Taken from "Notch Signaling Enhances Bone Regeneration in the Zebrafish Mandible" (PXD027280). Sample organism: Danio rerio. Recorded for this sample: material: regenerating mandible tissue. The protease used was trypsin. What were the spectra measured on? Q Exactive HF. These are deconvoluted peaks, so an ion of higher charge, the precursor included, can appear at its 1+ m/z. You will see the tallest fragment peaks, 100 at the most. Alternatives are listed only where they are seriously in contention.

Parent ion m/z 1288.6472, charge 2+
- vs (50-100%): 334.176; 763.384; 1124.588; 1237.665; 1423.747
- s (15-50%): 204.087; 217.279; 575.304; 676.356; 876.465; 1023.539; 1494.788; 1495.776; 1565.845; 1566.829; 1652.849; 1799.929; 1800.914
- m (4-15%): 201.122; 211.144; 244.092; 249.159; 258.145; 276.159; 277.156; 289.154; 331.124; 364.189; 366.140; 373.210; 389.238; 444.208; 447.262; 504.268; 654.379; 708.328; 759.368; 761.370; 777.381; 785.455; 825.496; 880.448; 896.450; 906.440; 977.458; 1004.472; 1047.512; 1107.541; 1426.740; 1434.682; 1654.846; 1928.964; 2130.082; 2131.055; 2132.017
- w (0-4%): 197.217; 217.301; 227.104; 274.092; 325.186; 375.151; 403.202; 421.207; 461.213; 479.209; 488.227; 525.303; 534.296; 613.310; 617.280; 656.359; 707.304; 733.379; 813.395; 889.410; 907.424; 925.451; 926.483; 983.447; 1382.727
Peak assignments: y2 276.159; y3 389.238; y4 504.268; y5 575.304; y6 676.356; y7 763.384; y8 876.465; y9 1023.539; y10 1124.588; y11 1237.665; y12 1423.747; y13 1494.788; y14 1565.845; y15 1652.849; y16 1799.929; b3 334.176; b4 447.262; b5 534.296; b7 777.381; y2-H2O 258.145; b7-H2O 759.368; b8-H2O 906.440; b8-NH3 907.424; internal-LS 201.122; internal-DQ 244.092; internal-IY-CO 249.159; internal-IY 277.156; internal-SDQ 331.124; internal-YLS 364.189; internal-ISTA 373.210; internal-STAD 375.151; internal-LSDQ 444.208
Top candidate: GIYLSDQFSAAWLTFISTADLEK
Match confidence: high
Chemical formula: C120H178N26O37
Theoretical neutral mass: 2575.2846 Da
Precursor mass error: -1.9 ppm
Explained intensity: 70%
Backbone bonds with an ion: 18 of 22